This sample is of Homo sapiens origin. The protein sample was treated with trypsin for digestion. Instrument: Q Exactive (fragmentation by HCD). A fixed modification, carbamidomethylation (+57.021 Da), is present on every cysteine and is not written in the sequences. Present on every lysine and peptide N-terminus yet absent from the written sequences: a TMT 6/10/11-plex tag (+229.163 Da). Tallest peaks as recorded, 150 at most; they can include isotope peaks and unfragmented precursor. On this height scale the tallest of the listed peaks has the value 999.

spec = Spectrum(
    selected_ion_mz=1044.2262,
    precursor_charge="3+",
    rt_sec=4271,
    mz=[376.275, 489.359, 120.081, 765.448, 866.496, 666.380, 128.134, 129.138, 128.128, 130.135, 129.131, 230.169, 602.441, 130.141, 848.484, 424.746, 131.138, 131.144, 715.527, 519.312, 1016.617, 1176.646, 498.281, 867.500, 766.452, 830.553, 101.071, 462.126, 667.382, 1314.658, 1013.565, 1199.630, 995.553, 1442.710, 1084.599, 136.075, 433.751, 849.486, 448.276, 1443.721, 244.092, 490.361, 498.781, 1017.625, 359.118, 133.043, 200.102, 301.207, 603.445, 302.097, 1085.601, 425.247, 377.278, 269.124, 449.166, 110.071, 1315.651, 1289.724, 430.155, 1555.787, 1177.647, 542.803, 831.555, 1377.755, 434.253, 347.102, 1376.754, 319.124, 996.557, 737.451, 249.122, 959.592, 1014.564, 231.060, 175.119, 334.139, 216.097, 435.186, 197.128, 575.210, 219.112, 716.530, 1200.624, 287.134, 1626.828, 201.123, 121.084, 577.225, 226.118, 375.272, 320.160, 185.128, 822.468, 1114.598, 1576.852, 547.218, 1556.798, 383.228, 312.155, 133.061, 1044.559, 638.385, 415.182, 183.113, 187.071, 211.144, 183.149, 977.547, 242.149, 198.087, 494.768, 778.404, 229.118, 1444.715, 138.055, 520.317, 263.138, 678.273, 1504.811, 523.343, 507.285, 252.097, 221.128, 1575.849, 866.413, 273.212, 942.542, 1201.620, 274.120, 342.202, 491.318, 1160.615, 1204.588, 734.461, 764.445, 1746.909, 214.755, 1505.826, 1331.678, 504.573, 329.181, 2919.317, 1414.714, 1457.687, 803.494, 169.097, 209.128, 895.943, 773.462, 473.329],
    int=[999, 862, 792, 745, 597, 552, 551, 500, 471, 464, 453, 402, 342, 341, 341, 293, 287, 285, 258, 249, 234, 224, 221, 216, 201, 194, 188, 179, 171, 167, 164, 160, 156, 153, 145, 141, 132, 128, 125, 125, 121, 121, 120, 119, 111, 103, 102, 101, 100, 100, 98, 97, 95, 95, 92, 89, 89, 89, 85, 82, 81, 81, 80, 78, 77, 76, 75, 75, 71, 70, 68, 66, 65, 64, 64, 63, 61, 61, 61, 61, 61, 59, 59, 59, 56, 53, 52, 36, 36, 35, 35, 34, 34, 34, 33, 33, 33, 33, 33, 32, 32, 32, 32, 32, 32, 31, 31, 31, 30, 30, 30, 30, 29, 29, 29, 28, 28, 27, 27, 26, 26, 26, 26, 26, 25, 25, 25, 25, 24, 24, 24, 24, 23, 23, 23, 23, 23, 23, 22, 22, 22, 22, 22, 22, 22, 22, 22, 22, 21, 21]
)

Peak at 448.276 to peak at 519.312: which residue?
The observed gap, 71.036, agrees with the residue mass of alanine (A), 71.037.

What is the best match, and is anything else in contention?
{"AFAFVTFADDQIAQSLCGEDLIIK": "99%"}

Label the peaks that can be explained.
376.275 y1, 489.359 y2, 602.441 y3, 715.527 y4, 830.553 y5, 959.592 y6, 1016.617 y7, 1176.646 y8, 1289.724 y9, 1376.754 y10, 1504.811 y11, 1575.849 y12, 301.207 b1, 448.276 b2, 519.312 b3, 666.380 b4, 765.448 b5, 866.496 b6, 1013.565 b7, 1084.599 b8, 1199.630 b9, 1314.658 b10, 1442.710 b11, 1555.787 b12, 1626.828 b13, 848.484 b6-H2O, 995.553 b7-H2O, 273.212 a1, 491.318 a3, 638.385 a4, 737.451 a5, 1414.714 a11, 183.113 int(VT-H2O), 185.128 int(IA), 187.071 int(AD), 198.087 int(QS-H2O), 200.102 int(AQ), 201.123 int(VT), 216.097 int(QS), 219.112 int(FA), 221.128 int(TF-CO), 229.118 int(DL), 231.060 int(DD), 242.149 int(QI), 244.092 int(DQ), 249.122 int(TF), 269.124 int(AQS-H2O), 274.120 int(LC), 287.134 int(AQS), 302.097 int(ADD), 320.160 int(TFA), 329.181 int(QSL), 334.139 int(FAD), 342.202 int(DLI), 347.102 int(CGE), 359.118 int(DDQ), 415.182 int(GEDL), 430.155 int(ADDQ), 435.186 int(TFAD), 449.166 int(FADD), 462.126 int(CGED), 101.071 immonium Q, 120.081 immonium F, 133.043 immonium C(cam), 230.169 cleaved tag, 128.128 reporter ion, 128.134 reporter ion, 129.131 reporter ion, 129.138 reporter ion, 130.135 reporter ion, 130.141 reporter ion, 131.138 reporter ion, 131.144 reporter ion, 121.084 immonium F isotope, 377.278 y1 isotope, 490.361 y2 isotope, 520.317 b3 isotope, 603.445 y3 isotope, 667.382 b4 isotope, 716.530 y4 isotope, 766.452 b5 isotope, 831.555 y5 isotope, 849.486 b6-H2O isotope, 867.500 b6 isotope, 996.557 b7-H2O isotope, 1014.564 b7 isotope, 1017.625 y7 isotope, 1085.601 b8 isotope, 1177.647 y8 isotope, 1200.624 b9 isotope, 1201.620 b9 2nd isotope, 1315.651 b10 isotope, 1377.755 y10 isotope, 1443.721 b11 isotope, 1444.715 b11 2nd isotope, 1505.826 y11 isotope, 1556.798 b12 isotope, 1576.852 y12 isotope

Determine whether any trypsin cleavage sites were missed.
Zero.

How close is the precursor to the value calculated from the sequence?
Compared with the calculated m/z (1044.2227), the error amounts to +3.4 ppm.

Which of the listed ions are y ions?
y1, y2, y3, y4, y5, y6, y7, y8, y9, y10, y11 and y12.